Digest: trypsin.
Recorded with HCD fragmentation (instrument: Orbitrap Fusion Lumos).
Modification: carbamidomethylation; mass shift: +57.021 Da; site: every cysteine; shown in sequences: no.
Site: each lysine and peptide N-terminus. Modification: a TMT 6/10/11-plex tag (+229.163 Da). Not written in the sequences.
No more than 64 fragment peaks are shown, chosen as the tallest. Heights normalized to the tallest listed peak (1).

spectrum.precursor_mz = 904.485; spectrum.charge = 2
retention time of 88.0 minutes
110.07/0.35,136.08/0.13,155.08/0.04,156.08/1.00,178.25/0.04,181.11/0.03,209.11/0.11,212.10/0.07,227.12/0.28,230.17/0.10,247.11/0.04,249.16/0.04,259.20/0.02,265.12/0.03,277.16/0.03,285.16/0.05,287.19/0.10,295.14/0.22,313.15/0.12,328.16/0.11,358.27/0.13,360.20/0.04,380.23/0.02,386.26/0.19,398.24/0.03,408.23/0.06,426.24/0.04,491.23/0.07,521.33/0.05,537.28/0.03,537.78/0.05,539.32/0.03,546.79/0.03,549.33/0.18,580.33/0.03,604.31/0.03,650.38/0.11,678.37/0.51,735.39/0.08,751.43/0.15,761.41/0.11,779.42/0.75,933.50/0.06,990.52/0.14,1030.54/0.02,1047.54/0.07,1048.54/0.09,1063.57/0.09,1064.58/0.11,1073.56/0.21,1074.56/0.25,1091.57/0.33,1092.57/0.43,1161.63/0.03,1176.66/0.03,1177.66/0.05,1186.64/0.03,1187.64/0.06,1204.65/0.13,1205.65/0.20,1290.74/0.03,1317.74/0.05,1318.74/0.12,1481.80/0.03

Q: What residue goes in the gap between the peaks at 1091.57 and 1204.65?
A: Spacing 113.08 -> leucine or isoleucine (L/I), residue mass 113.08.

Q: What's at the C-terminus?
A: Histidine, symbol H.

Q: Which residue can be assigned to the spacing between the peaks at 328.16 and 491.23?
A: The residue matching the gap of 163.07 is tyrosine (Y), residue mass 163.06.

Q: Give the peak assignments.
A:
imm. H 110.07
imm. Y 136.08
internal PG 155.08
y_1 156.08
y_2-H2O 209.11
internal PGG 212.10
y_2 227.12
tag ion 230.17
internal YT-H2O 247.11
internal LY-CO 249.16
a_1 259.20
internal YT 265.12
internal LY 277.16
b_1 287.19
internal TPGG 313.15
y_3 328.16
a_2 358.27
b_2 386.26
internal PGGTI 426.24
y_4 491.23
a_3 521.33
internal PGGTIL 539.32
b_3 549.33
y_5 604.31
a_4 650.38
b_4 678.37
a_5 751.43
b_5-H2O 761.41
b_5 779.42
b_7 933.50
b_8 990.52
a_9 1063.57
a_9 isotope 1064.58
b_9-H2O 1073.56
b_9-H2O isotope 1074.56
b_9 1091.57
b_9 isotope 1092.57
a_10 1176.66
b_10-H2O 1186.64
b_10 1204.65
b_11 1317.74

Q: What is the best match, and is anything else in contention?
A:
1. GVYETPGGTILYTAH, very high

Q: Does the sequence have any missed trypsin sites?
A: No missed cleavages.

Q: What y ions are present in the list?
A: y1, y2, y3, y4 and y5.

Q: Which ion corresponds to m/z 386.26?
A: m/z 386.26, ion b_2, the first 2 residues (GV), charge 1+.

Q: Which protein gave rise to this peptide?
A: Argininosuccinate synthase (argG, B8FWX2), residues 269 to 283.